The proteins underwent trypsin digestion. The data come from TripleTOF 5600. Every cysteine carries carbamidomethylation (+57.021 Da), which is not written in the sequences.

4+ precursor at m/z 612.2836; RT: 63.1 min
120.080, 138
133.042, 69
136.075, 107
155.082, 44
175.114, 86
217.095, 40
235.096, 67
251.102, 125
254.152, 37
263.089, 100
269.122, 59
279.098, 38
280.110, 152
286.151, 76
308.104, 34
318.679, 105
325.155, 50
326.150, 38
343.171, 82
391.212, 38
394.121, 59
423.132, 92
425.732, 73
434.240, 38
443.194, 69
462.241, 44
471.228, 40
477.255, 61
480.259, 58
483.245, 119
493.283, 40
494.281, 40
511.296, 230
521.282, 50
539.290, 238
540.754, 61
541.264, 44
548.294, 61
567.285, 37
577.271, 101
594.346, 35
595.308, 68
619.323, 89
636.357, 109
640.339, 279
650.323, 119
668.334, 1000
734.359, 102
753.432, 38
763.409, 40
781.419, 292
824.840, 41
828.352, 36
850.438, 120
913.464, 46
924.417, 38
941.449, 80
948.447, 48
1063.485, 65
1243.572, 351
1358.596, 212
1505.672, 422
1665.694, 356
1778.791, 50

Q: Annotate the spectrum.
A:
* 120.080 = F immonium
* 133.042 = C(cam) immonium
* 136.075 = Y immonium
* 155.082 = int. GP
* 251.102 = int. DY-CO
* 269.122 = b2-NH3
* 279.098 = int. DY
* 280.110 = int. CF-CO
* 286.151 = b2
* 308.104 = int. CF
* 318.679 = y5²⁺
* 325.155 = b3-H2O
* 326.150 = b3-NH3
* 343.171 = b3
* 391.212 = b7²⁺
* 394.121 = int. DYD
* 423.132 = int. CFD
* 425.732 = y7²⁺
* 471.228 = b8²⁺
* 477.255 = y3-NH3
* 483.245 = y8²⁺
* 494.281 = y3
* 511.296 = a5
* 521.282 = b5-H2O
* 539.290 = b5
* 540.754 = y9²⁺
* 548.294 = y4-NH3
* 619.323 = y5-NH3
* 636.357 = y5
* 640.339 = a6
* 650.323 = b6-H2O
* 668.334 = b6
* 734.359 = y6-NH3
* 763.409 = b7-H2O
* 781.419 = b7
* 824.840 = y13-NH3²⁺
* 850.438 = y7
* 924.417 = b8-NH3
* 941.449 = b8
* 948.447 = y8-NH3
* 1063.485 = y9-NH3
* 1243.572 = y10
* 1358.596 = y11
* 1505.672 = y12
* 1665.694 = y13
* 1778.791 = y14

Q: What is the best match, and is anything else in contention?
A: ERGPVEICFDYDDVDAAYRR
Confidence: 0.99

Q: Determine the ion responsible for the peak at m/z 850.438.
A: m/z 850.438 = y7; the last 7 residues (VDAAYRR), charge 1+.